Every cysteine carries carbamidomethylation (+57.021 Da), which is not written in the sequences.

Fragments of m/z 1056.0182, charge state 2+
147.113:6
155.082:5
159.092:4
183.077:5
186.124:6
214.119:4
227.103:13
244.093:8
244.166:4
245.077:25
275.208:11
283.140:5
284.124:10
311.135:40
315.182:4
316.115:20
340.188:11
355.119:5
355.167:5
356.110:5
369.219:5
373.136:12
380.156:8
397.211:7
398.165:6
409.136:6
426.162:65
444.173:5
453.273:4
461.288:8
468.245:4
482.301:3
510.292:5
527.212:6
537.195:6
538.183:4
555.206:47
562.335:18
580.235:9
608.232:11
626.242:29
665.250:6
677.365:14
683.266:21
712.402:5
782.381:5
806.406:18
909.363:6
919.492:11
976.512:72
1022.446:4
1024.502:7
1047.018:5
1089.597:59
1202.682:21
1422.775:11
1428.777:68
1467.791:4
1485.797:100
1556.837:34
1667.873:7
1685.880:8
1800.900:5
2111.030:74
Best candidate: [Gln->pyro-Glu]-QAQDEAGPEILGLEDTWKK
Conf.: confident, 99%
Mass error: -0.0 ppm; Explained intensity: 92%; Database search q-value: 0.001; Protein match: BCAS2 protein (SMACR_03234, A0A8S8ZWN6); Location: 180-198; Organism: Sordaria macrospora
Assignments: 1485.797 (y13+); 2111.030 (p+); 976.512 (y8+); 1428.777 (y12+); 426.162 (b4+); 1089.597 (y9+); 555.206 (b5+); 311.135 (b3+); 1556.837 (y14+); 626.242 (b6+); 245.077 (int. DE); 683.266 (b7+); 1202.682 (y10+); 316.115 (int. DEA); 806.406 (y6+); 562.335 (y4+); 677.365 (y5+); 227.103 (int. PE); 373.136 (int. QDE); 340.188 (int. PEI); 919.492 (y7+); 275.208 (y2+); 608.232 (b6-H2O+); 284.124 (int. GPE); 461.288 (y3+); 244.093 (int. QD); 1685.880 (y15+); 1667.873 (y15-H2O+); 397.211 (int. GPEI); 527.212 (a5+); 409.136 (b4-NH3+); 537.195 (b5-H2O+); 665.250 (b7-H2O+); 398.165 (a4+); 147.113 (y1+); 909.363 (b9+); 1047.018 (p-H2O++); 510.292 (int. PEILG); 444.173 (int. AQDE); 1800.900 (y16+); 183.077 (b2+); 155.082 (a2+); 283.140 (a3+); 538.183 (b5-NH3+); 315.182 (int. WK); 453.273 (int. PEIL); 1467.791 (y13-H2O+); 159.092 (imm W); 1022.446 (b10+)

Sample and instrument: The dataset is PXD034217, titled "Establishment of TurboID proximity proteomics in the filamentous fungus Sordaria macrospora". The sample is from Sordaria macrospora. Sample conditions: material: mycelium; medium: Sordaria Westergaard's medium with 50 nM biotin and 40 mg/L arginine; time: 4 days growth; treatment: biotin boost 10 µM, 30 min; extract: biotin affinity purification (Strep-Tactin). The digesting enzyme was trypsin. Acquisition was done on Q Exactive HF. Where isotope peaks gave a fragment's charge, it was converted to its singly charged m/z.